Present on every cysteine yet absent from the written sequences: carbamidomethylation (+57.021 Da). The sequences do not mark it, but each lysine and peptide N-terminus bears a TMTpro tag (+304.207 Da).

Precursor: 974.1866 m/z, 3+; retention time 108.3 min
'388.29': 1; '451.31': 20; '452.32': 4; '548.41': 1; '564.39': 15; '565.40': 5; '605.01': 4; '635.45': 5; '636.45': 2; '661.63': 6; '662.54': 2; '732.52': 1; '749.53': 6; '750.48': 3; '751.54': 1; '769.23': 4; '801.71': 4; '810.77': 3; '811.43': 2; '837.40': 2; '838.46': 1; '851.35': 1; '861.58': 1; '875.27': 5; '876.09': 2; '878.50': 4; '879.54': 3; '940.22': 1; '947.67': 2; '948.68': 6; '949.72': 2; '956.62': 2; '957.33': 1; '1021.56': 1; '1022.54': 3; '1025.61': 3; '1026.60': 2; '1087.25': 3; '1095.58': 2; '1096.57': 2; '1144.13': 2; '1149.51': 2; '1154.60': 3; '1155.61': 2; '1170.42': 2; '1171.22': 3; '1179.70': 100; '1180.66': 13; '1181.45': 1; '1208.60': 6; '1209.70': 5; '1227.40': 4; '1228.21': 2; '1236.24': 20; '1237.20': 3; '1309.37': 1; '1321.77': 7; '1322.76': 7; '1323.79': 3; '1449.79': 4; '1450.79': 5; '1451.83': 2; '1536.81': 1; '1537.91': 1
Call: LQQYEEIIQSTEEFENALK, confident
Modified residues: only the fixed ones | Mass error: +0.6 ppm | Share of listed intensity explained: 30% | Cleavages seen: 12 of 18 | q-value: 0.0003 | Protein: Centromere/kinetochore protein zw10 homolog (ZW10, O43264) | Species: Homo sapiens | Residues the ladder does not order: L1-E6, T11-E12
Assigned peaks:
| m/z | ion |
|---|---|
| 451.31 | y1 |
| 564.39 | y2 |
| 1321.77 | b8 |
| 749.53 | y4 |
| 1208.60 | b7 |
| 1209.70 | b7 iso1 |
| 565.40 | y2 iso1 |
| 635.45 | y3 |
| 452.32 | y1 iso1 |
| 878.50 | y5 |
| 1449.79 | b9 |
| 750.48 | y4 iso1 |
| 879.54 | y5 iso1 |
| 1025.61 | y6 |
| 1154.60 | y7 |
| 636.45 | y3 iso1 |
| 1155.61 | y7 iso1 |
| 1095.58 | b6 |
| 1096.57 | b6 iso1 |
| 1537.91 | b10 iso1 |
| 1536.81 | b10 |

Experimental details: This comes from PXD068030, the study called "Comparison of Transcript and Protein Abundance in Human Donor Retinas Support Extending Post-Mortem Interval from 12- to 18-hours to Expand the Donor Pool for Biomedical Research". The biological source of the sample is Homo sapiens. Conditions of this sample: material: retina (macular punch inferior to fovea); mixed in multiplex: post-mortem interval 12 h and 18 h, 7 donors; fraction: high pH fraction 25% acetonitrile. Protease: trypsin. The fragmentation method was CID, and the measurements were made on Orbitrap Eclipse. The fragment scans are low resolution (about ±0.5 m/z).